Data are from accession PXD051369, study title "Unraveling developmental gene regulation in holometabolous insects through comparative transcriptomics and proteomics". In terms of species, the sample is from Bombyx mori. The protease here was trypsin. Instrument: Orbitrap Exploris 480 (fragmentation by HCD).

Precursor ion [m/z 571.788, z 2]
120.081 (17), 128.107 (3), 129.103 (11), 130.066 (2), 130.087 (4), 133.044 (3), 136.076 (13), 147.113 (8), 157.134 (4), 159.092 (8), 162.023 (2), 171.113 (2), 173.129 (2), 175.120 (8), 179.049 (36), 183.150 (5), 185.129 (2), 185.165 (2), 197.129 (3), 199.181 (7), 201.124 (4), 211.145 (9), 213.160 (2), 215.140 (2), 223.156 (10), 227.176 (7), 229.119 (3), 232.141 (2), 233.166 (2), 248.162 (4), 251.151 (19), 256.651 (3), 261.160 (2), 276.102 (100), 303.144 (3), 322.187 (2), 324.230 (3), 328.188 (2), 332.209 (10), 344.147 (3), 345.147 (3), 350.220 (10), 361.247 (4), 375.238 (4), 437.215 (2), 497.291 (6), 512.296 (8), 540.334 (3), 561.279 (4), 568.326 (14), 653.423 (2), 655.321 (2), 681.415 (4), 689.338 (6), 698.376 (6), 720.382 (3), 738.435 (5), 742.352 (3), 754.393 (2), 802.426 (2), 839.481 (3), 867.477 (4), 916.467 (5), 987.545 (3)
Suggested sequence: HLVFAIGEPC(cam)
Probability correct: 99%
Chemical formula: C52H79N13O14S
Bonds covered: 8 of 9
Observed mass: 1141.561 Da
Termini: one end was not made by the enzyme
Stretches of unproven order: H1-L2
Fragment ions: 120.081 imm. F, 133.044 imm. C(cam), 157.134 AI-CO internal, 171.113 IG internal, 179.049 y1+, 185.129 AI internal, 185.165 LV-CO internal, 213.160 LV internal, 223.156 a2+, 251.151 b2+, 276.102 y2+, 332.209 b3-H2O+, 350.220 b3+, 497.291 b4+, 540.334 a5+, 568.326 b5+, 681.415 b6+, 738.435 b7+, 839.481 a8+, 867.477 b8+